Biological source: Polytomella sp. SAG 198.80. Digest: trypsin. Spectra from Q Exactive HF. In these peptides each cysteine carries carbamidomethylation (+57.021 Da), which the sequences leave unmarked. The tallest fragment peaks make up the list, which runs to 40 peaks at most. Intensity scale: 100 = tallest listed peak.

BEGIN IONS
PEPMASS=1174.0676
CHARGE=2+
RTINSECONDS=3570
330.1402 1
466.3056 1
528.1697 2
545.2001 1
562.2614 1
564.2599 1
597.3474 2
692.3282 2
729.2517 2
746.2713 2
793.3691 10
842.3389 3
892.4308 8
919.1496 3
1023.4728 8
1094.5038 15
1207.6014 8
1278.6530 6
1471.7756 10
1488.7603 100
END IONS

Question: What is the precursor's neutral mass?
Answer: The value is 2346.121 Da, the product of (m/z − 1.00728) and 2.

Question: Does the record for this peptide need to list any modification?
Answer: No.

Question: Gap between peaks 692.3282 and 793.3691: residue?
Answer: Gap of 101.0409 observed, consistent with residue mass 101.0477 for threonine (T).

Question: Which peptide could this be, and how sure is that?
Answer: SNQWDDIPIALAMVTQESGGSK - almost certain

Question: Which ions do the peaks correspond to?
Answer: 330.1402: b(3)+; 545.2001: int(QWDD); 564.2599: y(6)+; 692.3282: y(7)+; 729.2517: b(6)-NH3+; 746.2713: b(6)+; 793.3691: y(8)+; 842.3389: b(7)-NH3+; 892.4308: y(9)+; 1023.4728: y(10)+; 1094.5038: y(11)+; 1207.6014: y(12)+; 1278.6530: y(13)+; 1488.7603: y(15)+

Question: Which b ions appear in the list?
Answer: b3 and b6.

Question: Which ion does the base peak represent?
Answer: For m/z 1488.7603, the assignment is y(15)+: the last 15 residues (PIALAMVTQESGGSK), charge 1+.

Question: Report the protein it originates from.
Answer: Uncharacterized protein (PPAR00522_LOCUS19338, A0A7S0VFH5, Polytomella parva), residues 95 to 116.

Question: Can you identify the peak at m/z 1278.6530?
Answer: The ion y(13)+ gives the peak at m/z 1278.6530; it corresponds to the last 13 residues (ALAMVTQESGGSK), charge 1+.